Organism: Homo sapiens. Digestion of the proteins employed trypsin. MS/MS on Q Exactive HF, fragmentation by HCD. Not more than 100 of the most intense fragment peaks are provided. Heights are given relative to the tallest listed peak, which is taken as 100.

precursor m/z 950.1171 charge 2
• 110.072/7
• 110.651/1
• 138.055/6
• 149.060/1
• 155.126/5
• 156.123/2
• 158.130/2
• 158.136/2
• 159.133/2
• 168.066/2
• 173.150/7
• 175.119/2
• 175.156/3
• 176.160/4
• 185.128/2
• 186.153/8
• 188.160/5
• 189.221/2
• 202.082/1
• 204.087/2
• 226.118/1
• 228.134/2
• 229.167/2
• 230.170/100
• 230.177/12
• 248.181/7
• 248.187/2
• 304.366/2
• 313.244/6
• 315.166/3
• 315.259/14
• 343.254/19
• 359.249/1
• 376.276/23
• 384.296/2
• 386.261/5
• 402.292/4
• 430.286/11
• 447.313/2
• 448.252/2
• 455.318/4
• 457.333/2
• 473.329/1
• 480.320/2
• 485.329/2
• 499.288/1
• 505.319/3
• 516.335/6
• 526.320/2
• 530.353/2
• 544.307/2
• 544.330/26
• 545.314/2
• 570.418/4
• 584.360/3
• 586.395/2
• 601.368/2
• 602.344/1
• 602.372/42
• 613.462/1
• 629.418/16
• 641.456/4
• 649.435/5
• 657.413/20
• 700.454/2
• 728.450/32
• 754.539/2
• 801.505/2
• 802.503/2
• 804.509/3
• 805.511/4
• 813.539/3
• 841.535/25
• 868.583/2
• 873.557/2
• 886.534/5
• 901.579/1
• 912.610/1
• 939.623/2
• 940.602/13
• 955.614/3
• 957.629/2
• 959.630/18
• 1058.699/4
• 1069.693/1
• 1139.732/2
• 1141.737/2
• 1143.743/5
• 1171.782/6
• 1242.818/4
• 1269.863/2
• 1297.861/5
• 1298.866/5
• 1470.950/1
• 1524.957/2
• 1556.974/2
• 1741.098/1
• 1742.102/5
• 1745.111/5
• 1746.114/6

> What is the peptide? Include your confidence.
[+229.1629]-LSNLALVK[+229.1629]PEK[+229.1629] (confidence 99%)

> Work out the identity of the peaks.
376.276	y1
505.319	y2
602.372	y3
959.630	y4
1058.699	y5
1171.782	y6
586.395	y6^2
1242.818	y7
1556.974	y10
343.254	b1
430.286	b2
544.330	b3
657.413	b4
728.450	b5
841.535	b6
940.602	b7
1297.861	b8
649.435	b8^2
359.249	y1-17
584.360	y3-18
526.320	b3-18
315.259	a1
402.292	a2
516.335	a3
629.418	a4
700.454	a5
813.539	a6
912.610	a7
1269.863	a8
185.128	int. LA
202.082	int. SN
228.134	int. NL
315.166	int. SNL
455.318	int. K[+229.1629]P
457.333	int. VK[+229.1629]
570.418	int. LVK[+229.1629]
641.456	int. ALVK[+229.1629]
230.170	tag ion
1298.866	b8 iso1